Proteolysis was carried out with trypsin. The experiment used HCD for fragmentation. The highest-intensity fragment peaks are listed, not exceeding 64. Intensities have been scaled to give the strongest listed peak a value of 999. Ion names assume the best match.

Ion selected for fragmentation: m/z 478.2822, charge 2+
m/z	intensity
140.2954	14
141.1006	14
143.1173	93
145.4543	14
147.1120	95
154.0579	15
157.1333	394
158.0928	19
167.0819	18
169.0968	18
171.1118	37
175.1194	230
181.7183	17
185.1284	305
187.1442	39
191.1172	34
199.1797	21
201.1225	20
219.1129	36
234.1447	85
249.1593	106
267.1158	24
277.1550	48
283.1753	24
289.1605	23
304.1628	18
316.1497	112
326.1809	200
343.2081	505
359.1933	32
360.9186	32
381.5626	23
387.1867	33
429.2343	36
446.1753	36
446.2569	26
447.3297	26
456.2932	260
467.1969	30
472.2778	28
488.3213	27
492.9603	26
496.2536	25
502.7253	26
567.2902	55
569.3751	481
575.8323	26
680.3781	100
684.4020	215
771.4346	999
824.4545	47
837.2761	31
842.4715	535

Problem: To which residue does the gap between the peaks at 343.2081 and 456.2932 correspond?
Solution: Delta = 113.0851; match: leucine or isoleucine (L/I) (residue mass 113.0841).

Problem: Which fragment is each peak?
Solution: 175.12 (y1 +R), 343.21 (y3 +PA), 456.29 (y4 +L), 569.38 (y5 +L), 684.40 (y6 +D), 771.43 (y7 +S), 842.47 (y8 +A), 185.13 (b2 +IA), 387.19 (b4 +SD), 158.09 (y1-NH3), 326.18 (y3-NH3), 824.45 (y8-H2O), 157.13 (a2), 359.19 (a4), 141.10 (int PA-CO), 169.10 (int PA), 316.15 (int SDL), 429.23 (int SDLL)

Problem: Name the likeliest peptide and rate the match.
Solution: IASDLLPAR
Reliability: 99%

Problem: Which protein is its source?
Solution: Adenine deaminase (ade, Q6MJY0, Bdellovibrio bacteriovorus), residues 11 to 19.

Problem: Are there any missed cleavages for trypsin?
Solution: Missed cleavages: none.